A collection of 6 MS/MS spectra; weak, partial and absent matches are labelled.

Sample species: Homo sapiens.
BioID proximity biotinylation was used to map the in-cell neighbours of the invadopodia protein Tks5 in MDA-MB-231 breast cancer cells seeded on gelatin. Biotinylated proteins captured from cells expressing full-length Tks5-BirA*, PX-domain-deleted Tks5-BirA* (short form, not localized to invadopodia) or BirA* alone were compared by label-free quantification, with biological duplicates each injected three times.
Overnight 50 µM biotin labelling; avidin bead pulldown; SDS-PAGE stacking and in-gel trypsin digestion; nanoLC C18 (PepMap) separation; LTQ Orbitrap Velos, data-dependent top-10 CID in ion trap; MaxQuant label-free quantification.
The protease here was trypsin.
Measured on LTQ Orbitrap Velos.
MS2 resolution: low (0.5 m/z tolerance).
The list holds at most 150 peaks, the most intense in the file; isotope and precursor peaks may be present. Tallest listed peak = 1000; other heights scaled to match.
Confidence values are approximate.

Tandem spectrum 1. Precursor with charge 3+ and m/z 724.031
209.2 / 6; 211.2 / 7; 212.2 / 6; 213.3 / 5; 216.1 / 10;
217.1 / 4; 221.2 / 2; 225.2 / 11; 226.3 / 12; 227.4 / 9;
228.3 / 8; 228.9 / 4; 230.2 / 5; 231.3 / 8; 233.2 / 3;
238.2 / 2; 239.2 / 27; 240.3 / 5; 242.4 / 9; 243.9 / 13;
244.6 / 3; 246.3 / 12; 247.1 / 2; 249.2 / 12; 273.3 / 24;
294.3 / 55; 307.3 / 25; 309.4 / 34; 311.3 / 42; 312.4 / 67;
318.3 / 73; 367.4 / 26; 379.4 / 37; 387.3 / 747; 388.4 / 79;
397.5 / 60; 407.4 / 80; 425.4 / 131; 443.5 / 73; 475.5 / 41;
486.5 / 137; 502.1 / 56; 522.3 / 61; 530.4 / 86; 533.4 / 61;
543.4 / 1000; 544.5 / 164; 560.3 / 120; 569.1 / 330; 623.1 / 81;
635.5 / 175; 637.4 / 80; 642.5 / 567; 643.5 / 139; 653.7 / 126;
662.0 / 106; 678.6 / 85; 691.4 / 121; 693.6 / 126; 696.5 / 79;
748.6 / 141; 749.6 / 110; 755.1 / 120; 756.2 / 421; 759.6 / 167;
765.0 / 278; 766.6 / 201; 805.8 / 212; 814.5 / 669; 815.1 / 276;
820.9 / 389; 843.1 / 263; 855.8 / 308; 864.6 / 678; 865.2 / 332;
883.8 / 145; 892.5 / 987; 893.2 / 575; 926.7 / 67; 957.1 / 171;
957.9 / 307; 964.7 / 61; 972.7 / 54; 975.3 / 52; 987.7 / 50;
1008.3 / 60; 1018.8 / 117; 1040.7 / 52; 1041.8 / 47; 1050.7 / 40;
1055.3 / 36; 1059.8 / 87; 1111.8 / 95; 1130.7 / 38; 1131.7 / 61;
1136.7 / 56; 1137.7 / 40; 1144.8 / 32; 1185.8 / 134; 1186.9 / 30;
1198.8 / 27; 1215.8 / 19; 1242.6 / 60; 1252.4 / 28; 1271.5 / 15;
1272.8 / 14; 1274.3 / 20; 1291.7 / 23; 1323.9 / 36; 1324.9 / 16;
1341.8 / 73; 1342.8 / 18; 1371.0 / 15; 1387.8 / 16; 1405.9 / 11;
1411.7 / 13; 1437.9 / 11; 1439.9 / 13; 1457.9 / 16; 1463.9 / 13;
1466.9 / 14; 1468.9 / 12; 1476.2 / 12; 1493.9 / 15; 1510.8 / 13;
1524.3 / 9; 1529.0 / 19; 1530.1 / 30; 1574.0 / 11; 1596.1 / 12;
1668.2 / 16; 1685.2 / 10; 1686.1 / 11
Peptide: EISLPILC[+57.0215]NASN[+0.9840]GSAVGVPDR (near certain)
Peak annotations: y2-17 at 273.3, b3-18 at 312.4, y3 at 387.3, y3 iso1 at 388.4, b4-18 at 425.4, b4 at 443.5, y4 at 486.5, y11(2+) at 530.4, y5 at 543.4, y5 iso1 at 544.5, y13(2+) at 623.1, b6-18 at 635.5, y6 at 642.5, y6 iso1 at 643.5, b6 at 653.7, y7-17 at 696.5, b7-18 at 748.6, b15-18(2+) at 756.2, y15(2+) at 759.6, b15(2+) at 765.0, b7 at 766.6, b16-18(2+) at 805.8, b16(2+) at 814.5, b17(2+) at 843.1, y17(2+) at 864.6, b18-18(2+) at 883.8, b18(2+) at 892.5, b8 at 926.7, y19(2+) at 964.7, y10 at 972.7, b9 at 1040.7, y11 at 1059.8, b10 at 1111.8, y12 at 1130.7, b11 at 1198.8

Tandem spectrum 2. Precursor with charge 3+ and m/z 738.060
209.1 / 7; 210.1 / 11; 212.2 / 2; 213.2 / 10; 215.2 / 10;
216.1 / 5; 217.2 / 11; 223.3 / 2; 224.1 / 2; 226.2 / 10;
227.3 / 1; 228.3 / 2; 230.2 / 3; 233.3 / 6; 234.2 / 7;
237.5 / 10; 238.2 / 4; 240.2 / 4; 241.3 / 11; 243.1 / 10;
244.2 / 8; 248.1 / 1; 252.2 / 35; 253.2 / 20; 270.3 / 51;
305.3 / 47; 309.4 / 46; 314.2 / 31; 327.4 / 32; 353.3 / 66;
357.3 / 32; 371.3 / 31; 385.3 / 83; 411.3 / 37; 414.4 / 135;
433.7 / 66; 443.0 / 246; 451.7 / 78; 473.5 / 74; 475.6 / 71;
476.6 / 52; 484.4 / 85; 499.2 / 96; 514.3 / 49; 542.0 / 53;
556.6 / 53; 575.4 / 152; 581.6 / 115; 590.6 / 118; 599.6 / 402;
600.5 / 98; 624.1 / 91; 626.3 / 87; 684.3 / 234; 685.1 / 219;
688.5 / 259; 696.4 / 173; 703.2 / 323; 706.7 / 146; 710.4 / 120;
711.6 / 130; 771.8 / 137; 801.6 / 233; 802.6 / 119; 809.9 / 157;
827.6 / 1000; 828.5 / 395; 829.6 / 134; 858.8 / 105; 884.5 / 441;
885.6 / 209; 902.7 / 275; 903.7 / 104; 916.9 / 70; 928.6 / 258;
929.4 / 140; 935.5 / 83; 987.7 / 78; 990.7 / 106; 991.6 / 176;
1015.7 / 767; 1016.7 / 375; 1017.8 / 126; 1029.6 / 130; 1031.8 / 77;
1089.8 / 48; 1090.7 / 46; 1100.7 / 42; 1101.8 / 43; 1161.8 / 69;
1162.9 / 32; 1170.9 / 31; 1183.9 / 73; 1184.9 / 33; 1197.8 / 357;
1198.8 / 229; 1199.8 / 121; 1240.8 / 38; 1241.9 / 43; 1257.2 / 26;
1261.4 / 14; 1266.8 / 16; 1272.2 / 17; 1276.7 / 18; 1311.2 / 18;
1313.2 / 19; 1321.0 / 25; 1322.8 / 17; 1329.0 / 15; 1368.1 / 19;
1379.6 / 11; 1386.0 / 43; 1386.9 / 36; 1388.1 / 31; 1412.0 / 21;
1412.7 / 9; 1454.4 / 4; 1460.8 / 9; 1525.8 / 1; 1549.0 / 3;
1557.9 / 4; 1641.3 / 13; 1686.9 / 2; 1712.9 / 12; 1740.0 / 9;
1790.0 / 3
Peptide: [+42.0106]-RSSSDLITLPATTPPC[+57.0215]PTKK (likely)
Peak annotations: y7(2+) at 414.4, y4 at 473.5, y10-18(2+) at 542.0, b5 at 575.4, y11-18(2+) at 590.6, y11(2+) at 599.6, b6 at 688.5, y13(2+) at 706.7, b7 at 801.6, b7 iso1 at 802.6, y7 at 827.6, y7 iso1 at 828.5, b8-18 at 884.5, b8 at 902.7, b8 iso1 at 903.7, y8 at 928.6, y8 iso1 at 929.4, a9 at 987.7, b9 at 1015.7, b9 iso1 at 1016.7, y9 at 1029.6, y10 at 1100.7, b11 at 1183.9, b11 iso1 at 1184.9, y11 at 1197.8, y11 iso1 at 1198.8, b13 at 1386.0, b13 iso1 at 1386.9, y13 at 1412.0, b16 at 1740.0

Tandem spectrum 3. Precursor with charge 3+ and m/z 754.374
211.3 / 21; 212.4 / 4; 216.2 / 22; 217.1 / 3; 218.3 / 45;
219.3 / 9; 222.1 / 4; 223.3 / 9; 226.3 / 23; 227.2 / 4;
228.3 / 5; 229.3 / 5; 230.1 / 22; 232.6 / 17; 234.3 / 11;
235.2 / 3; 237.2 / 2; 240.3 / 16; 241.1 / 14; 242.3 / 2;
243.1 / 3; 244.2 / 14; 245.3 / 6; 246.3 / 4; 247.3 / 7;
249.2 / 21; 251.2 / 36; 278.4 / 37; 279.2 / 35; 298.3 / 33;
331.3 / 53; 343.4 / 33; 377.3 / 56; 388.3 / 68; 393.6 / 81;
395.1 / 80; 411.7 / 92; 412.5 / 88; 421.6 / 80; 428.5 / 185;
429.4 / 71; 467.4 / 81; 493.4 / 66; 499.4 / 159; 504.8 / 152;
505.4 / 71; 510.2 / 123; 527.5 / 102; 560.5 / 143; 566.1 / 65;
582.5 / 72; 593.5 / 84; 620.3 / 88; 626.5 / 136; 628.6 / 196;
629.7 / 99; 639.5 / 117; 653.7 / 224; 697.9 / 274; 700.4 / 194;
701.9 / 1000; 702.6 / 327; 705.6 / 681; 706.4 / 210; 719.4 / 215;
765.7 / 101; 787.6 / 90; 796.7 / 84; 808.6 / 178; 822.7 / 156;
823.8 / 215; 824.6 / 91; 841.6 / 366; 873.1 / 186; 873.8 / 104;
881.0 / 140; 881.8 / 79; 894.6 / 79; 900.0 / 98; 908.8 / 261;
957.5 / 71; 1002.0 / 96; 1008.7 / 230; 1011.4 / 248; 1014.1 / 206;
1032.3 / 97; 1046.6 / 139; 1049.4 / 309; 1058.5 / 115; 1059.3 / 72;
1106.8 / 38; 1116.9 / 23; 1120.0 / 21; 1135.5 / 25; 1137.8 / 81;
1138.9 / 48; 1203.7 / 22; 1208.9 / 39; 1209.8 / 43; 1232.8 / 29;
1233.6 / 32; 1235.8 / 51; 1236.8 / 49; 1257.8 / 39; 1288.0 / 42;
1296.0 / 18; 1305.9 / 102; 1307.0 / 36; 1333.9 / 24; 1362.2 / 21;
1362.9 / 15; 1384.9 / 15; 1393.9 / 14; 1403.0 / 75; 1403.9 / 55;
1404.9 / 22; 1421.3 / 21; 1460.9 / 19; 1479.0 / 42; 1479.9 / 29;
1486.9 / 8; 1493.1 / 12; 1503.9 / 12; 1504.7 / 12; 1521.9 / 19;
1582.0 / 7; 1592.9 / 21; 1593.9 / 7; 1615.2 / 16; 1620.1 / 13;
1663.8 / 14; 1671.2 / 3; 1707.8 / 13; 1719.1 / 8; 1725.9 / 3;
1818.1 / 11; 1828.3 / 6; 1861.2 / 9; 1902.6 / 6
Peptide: [+42.0106]-KASGDKETPPAEGEGHEAPIAK (likely)
Peak annotations: y2 at 218.3, b5(2+) at 251.2, y3 at 331.3, y4 at 428.5, y4 iso1 at 429.4, y5 at 499.4, b10(2+) at 527.5, y11-18(2+) at 560.5, y6 at 628.6, y6 iso1 at 629.7, y13(2+) at 653.7, y21(3+) at 697.9, y14(2+) at 701.9, b21(3+) at 705.6, y7 at 765.7, y8 at 822.7, b8-18 at 841.6, y17(2+) at 881.0, b18-18(2+) at 908.8, y10 at 1008.7, b21-18(2+) at 1049.4, b21(2+) at 1058.5, b11-18 at 1106.8, y11 at 1137.8, y11 iso1 at 1138.9, y12 at 1208.9, b12-18 at 1235.8, y13 at 1305.9, y13 iso1 at 1307.0, y14 at 1403.0, y14 iso1 at 1403.9

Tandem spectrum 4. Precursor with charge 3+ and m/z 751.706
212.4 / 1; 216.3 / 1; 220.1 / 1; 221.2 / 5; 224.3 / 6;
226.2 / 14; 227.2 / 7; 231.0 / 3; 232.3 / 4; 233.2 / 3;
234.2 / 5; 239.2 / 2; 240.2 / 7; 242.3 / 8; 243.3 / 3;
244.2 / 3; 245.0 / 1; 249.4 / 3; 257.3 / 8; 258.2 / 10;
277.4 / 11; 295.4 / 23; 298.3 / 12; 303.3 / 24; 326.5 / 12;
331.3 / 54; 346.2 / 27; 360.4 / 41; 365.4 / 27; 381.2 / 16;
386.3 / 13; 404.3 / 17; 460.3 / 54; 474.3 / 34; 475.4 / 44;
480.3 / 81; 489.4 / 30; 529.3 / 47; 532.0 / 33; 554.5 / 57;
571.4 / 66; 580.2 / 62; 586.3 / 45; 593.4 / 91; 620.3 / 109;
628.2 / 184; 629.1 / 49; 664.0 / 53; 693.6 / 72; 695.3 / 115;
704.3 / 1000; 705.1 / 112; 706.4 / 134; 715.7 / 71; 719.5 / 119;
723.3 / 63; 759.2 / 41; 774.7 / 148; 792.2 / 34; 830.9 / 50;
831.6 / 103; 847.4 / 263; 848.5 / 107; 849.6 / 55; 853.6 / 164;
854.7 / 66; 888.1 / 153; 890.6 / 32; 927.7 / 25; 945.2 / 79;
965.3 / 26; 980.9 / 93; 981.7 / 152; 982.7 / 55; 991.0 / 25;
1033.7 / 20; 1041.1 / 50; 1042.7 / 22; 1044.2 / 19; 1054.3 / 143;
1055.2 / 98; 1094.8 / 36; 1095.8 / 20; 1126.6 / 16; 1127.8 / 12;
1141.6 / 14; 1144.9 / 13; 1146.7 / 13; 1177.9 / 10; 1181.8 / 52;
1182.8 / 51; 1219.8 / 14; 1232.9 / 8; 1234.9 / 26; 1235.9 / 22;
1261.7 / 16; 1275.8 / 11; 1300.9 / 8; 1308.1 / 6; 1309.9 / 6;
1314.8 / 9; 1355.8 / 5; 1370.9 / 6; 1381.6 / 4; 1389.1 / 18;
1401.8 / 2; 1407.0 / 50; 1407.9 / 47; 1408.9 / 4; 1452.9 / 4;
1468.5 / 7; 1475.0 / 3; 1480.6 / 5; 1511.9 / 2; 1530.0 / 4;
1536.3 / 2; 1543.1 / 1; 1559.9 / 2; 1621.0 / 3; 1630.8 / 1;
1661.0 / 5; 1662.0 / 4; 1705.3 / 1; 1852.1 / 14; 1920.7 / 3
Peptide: [+57.0215]-C[+57.0215]IEC[+57.0215]VQPQSLQFIIDAFK (likely) / C[+57.0215]IE[+57.0215]C[+57.0215]VQPQSLQFIIDAFK (long shot)
Localization is not certain.
Peak annotations (best match): a2 at 303.3, b2 at 331.3, y3 at 365.4, b3 at 460.3, y4 at 480.3, b9-18(2+) at 571.4, b9(2+) at 580.2, y5 at 593.4, b4 at 620.3, b10-18(2+) or b10-17(2+) at 628.2, y12-18(2+) or y12-17(2+) at 695.3, y12(2+) at 704.3, y6 at 706.4, b5 at 719.5, b12(2+) at 774.7, b13(2+) at 830.9, b6 at 847.4, b6 iso1 at 848.5, y7 at 853.6, y7 iso1 at 854.7, b15(2+) at 945.2, b16(2+) at 980.9, y8 at 981.7, y8 iso1 at 982.7, b17(2+) at 1054.3, y9 at 1094.8, y9 iso1 at 1095.8, y10 at 1181.8, y12 at 1407.0, y12 iso1 at 1407.9

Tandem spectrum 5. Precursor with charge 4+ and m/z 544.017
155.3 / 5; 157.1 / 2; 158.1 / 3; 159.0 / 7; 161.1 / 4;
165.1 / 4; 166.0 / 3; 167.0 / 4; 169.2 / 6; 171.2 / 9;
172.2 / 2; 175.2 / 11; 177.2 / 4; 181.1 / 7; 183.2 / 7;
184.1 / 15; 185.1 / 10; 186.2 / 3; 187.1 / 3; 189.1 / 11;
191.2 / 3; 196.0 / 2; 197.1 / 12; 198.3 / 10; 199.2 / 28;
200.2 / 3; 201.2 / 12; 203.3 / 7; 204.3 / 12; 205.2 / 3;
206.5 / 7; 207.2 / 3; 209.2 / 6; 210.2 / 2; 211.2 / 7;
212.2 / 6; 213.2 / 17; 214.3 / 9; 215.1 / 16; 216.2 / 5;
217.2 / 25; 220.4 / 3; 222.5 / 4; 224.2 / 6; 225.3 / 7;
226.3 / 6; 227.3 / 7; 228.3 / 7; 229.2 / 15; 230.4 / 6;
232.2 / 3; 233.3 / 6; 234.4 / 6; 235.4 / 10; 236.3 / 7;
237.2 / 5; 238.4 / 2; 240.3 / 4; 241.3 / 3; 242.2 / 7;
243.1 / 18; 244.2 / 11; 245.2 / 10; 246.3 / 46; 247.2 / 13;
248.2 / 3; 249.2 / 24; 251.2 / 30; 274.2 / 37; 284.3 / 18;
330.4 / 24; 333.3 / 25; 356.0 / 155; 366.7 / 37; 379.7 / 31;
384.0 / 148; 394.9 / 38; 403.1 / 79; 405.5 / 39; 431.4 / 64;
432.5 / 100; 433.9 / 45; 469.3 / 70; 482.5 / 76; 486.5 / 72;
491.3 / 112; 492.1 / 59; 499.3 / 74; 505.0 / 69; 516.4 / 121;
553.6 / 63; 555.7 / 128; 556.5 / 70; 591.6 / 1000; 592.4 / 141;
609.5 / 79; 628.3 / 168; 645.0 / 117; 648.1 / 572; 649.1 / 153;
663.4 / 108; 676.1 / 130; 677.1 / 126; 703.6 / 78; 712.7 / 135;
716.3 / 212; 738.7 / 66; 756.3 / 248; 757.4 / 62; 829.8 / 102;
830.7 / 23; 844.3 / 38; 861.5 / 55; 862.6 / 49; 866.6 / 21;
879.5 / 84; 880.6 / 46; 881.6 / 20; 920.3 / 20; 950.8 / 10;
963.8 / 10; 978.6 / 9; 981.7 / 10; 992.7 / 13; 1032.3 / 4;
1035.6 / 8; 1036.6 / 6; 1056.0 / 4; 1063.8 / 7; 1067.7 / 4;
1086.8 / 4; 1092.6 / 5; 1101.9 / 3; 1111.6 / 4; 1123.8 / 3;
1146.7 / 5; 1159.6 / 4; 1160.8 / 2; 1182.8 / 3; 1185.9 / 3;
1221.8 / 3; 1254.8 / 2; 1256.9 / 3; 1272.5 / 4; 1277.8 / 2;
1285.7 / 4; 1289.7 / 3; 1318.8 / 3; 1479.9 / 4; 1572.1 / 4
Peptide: C[+57.0215]LELFSELAEDKENYK[+57.0215]K (long shot) / C[+57.0215]LELFSELAEDKE[+57.0215]NYKK (long shot) / C[+57.0215]LELFSELAEDKENYKK[+57.0215] (long shot) / C[+57.0215]LELFSELAEDK[+57.0215]ENYKK (long shot)
Localization is not certain.
Peak annotations (best match): a2 at 246.3, b2 at 274.2, y10(3+) at 432.5, y6(2+) at 433.9, y7(2+) at 491.3, b4 at 516.4, y8(2+) at 555.7, y9(2+) at 591.6, y4 at 609.5, y10(2+) at 648.1, b5 at 663.4, y11-18(2+) at 703.6, y11(2+) at 712.7, y12(2+) at 756.3, y13(2+) at 829.8, b7-18 at 861.5, y6 at 866.6, b7 at 879.5, b7 iso1 at 880.6

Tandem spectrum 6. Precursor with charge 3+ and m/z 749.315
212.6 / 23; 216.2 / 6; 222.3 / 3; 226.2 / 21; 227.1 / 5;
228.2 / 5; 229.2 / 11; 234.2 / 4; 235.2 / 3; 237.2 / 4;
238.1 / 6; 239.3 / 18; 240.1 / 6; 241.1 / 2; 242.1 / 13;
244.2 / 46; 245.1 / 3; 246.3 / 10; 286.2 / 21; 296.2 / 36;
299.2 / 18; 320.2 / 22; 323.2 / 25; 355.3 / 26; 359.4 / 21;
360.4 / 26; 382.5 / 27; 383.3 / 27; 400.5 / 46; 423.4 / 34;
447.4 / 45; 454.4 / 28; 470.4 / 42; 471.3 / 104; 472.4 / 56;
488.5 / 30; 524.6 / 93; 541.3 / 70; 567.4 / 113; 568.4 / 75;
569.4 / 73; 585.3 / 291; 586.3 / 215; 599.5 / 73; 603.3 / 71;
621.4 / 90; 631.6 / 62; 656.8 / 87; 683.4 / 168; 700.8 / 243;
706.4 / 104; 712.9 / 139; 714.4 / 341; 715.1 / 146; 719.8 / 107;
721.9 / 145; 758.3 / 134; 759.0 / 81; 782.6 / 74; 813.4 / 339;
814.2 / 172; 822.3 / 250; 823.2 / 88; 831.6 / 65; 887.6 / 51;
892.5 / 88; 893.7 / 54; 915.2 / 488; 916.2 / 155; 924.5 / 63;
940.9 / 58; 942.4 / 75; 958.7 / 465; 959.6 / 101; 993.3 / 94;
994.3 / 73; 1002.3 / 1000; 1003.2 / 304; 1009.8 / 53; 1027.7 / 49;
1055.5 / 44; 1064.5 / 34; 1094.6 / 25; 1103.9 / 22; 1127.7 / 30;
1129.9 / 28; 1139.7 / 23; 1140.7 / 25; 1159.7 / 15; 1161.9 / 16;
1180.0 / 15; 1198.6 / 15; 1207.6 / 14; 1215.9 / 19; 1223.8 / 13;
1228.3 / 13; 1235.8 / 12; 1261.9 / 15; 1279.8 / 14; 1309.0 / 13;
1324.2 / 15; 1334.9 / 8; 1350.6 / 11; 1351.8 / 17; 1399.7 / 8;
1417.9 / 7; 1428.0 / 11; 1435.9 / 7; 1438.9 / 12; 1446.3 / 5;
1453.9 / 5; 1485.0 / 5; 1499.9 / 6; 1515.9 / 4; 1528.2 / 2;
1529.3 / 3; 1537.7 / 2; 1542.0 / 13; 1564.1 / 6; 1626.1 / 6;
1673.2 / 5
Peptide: DQSSWQNSDASQ[+0.9840]EVGGHQER (toss-up) / DQSSWQN[+0.9840]SDASQEVGGHQER (long shot) / DQSSWQ[+0.9840]NSDASQEVGGHQER (long shot)
Localization is not certain.
Peak annotations (best match): b2-18 at 226.2, b2 at 244.2, y2-18 at 286.2, b9(2+) at 524.6, y6 at 683.4, y13(2+) at 700.8, b6-18 at 714.4, y14(2+) at 758.3, y15(2+) at 822.3, y16(2+) at 915.2, y17(2+) at 958.7, y18-18(2+) or y18-17(2+) at 993.3, y18(2+) at 1002.3, y10 at 1127.7